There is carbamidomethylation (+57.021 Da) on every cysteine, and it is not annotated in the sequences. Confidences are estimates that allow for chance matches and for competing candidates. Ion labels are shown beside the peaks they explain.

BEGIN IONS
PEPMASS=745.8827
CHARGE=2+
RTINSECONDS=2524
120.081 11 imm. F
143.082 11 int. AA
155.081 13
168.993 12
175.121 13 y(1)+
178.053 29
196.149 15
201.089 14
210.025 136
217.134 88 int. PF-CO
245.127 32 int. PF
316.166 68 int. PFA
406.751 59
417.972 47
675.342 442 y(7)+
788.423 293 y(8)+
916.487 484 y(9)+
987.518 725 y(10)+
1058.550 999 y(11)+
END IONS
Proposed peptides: {"STPFAAQLAAESAAR": "probable, 90%"}
Modified residues: none
Chemical formula: C64H103N19O22
Theoretical neutral mass: 1489.7525 Da
Precursor error: -1.1 ppm
Backbone bonds with an ion: 6 of 14
Organism: Clavibacter nebraskensis
Observed mass: 1489.751 Da
Stretches of unproven order: S1-F4, A9-A14

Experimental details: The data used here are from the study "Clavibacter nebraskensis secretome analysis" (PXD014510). The sample was prepared from Clavibacter nebraskensis NCPPB 2581. Secretomes of a highly aggressive and a weakly aggressive Clavibacter nebraskensis strain were compared after growth in host (corn) and non-host (tomato) xylem sap. The design crosses two strains with two xylem sap media, with biological replicates, analysed by bottom-up proteomics. Recorded for this sample: material: bacterial secretome; strain: DOAB232 (weakly aggressive); medium: tomato xylem sap (non-host). The protease used was trypsin. These spectra were measured on Q Exactive.